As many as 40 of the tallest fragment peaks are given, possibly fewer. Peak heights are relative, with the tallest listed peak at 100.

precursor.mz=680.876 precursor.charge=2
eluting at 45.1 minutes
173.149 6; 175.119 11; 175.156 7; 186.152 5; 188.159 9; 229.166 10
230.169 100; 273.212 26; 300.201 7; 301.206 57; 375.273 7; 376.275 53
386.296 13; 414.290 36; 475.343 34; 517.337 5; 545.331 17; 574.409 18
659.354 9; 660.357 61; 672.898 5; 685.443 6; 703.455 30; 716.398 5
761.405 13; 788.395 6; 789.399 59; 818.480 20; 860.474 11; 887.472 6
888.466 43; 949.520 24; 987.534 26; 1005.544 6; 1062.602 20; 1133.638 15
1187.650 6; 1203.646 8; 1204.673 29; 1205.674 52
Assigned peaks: 230.17 whole tag, 175.12 y1, 716.40 b5
First choice: (+229.16)-QMVGALLEDR
Match probability: 60%
Observed mass: 1359.737 Da

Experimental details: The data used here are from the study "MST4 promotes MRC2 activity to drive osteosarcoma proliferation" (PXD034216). Sample species: Homo sapiens. Recorded for this sample: strain: SaOS-2; material: osteosarcoma cells; tmt mix: MST4 overexpression and empty vector control, three replicates each. The sample was digested using trypsin. Instrument used: Orbitrap Fusion. Fragmentation used: HCD.